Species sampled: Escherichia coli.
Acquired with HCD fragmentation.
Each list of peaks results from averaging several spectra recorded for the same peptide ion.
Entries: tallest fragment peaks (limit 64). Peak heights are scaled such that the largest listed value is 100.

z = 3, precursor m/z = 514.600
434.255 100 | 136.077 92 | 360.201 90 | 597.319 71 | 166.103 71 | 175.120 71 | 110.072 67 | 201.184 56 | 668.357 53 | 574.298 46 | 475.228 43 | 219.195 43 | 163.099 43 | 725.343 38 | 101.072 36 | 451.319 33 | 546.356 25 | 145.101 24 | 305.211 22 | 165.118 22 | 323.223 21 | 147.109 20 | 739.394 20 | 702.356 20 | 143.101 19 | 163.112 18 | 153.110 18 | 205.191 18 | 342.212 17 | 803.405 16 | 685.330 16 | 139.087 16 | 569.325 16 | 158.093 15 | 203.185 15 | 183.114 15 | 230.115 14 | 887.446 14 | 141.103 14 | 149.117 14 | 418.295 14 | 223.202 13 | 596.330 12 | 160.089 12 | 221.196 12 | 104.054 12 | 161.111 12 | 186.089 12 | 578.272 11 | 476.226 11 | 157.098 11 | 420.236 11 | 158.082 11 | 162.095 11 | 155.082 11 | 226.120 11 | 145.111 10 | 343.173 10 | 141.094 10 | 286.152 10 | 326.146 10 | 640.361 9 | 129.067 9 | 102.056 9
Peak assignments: 175.120 = y1, 360.201 = y3, 475.228 = y4, 574.298 = y5, 702.356 = y6, 803.405 = y7, 434.255 = b1, 597.319 = b2, 668.357 = b3, 739.394 = b4, 158.093 = y1-NH3, 286.152 = y2-NH3, 343.173 = y3-NH3, 685.330 = y6-NH3, 569.325 = a2, 640.361 = a3, 186.089 = GQ internal, 230.115 = TQ internal, 101.072 = imm. Q, 102.056 = imm. E, 136.077 = imm. Y, 305.211 = intact tag, 476.226 = y4 iso1
Top candidate: (itraq8)-EYAATQVDGQR
Certainty: secure, 99%
PTMs: an iTRAQ 8-plex tag on the N-terminus | Formula: C58[13C]7H104N19[15N]O23 | Matched intensity: 49% | Backbone bonds with an ion: 9 of 10 | Protein match: Isoleucine--tRNA ligase (ileS, P00956) | Protein positions: 128-138 | Taxon: Escherichia coli | Order not fixed by the main ion series: G9-Q10